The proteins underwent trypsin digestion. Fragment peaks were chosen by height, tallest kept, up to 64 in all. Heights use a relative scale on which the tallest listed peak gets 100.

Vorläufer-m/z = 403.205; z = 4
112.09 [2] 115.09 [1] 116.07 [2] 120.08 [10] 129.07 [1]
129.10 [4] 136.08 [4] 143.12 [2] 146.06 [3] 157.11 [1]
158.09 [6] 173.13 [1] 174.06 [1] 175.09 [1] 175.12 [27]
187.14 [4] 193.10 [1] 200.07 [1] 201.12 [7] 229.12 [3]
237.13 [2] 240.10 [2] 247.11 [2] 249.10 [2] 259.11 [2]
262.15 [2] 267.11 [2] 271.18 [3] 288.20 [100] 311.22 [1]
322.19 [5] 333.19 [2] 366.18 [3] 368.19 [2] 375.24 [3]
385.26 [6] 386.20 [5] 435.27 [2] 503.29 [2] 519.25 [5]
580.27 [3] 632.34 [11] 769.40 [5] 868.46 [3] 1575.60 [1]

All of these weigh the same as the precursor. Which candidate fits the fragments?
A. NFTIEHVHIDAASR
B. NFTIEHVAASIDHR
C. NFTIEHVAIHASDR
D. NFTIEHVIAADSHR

Candidate A: NFTIEHVHIDAASR.

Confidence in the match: 90%
Peak identities: immonium R-NH3 at 112.09, immonium F at 120.08, y1-H2O at 157.11, y1-NH3 at 158.09, y1 at 175.12, y2 at 262.15, y3 at 333.19, int EHV at 366.18, y5 at 519.25, y6 at 632.34, y7 at 769.40, y8 at 868.46